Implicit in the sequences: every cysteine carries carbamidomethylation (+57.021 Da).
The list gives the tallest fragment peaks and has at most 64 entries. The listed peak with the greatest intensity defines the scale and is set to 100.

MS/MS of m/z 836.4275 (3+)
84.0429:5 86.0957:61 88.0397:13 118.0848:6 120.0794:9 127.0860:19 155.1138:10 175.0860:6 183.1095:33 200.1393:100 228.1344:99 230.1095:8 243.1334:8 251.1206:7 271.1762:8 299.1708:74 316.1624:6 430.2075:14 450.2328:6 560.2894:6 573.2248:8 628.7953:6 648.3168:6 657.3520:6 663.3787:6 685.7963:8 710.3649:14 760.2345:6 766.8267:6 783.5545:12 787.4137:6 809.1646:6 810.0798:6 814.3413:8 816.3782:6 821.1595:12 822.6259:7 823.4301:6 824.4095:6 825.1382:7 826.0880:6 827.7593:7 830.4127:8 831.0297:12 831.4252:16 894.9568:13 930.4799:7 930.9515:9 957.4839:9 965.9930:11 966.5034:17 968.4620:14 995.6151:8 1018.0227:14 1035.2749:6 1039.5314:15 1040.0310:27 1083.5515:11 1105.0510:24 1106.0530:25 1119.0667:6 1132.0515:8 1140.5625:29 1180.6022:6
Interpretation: NLAMFAAAVHSK(+43.01)AAIEEYGTELK (30%); or something unlisted (70%)
Measured neutral mass: 2506.261 Da
Peak assignments:
mz,ion
710.3649,y6
968.4620,y8
894.9568,y16++
930.4799,y17++
965.9930,y18++
1039.5314,y19++
1105.0510,y20++
1140.5625,y21++
228.1344,b2
299.1708,b3
430.2075,b4
648.3168,b6
957.4839,y18-NH3++
1132.0515,y21-NH3++
200.1393,a2
271.1762,a3
830.4127,precursor-H2O+++
243.1334,IE internal
84.0429,immonium E-H2O
86.0957,immonium L/I
120.0794,immonium F
966.5034,y18++ iso1
1040.0310,y19++ iso1

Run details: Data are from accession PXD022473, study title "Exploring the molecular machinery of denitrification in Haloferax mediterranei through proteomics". The sample was obtained from Haloferax mediterranei ATCC 33500. The sample: strain: R-4 (ATCC 33500); material: membrane fraction (detergent micelles); genotype: wild type; treatment: anaerobic with 50 mM nitrate (denitrifying); time: 6 days anaerobic incubation; medium: 20% salt water with 0.5% yeast extract; extract: Triton X-100 solubilised membrane proteins; method: reversed-phase peptide LC, positive ESI QTOF, Auto MS/MS. The proteins underwent trypsin digestion. Note that fragmentation was by CID.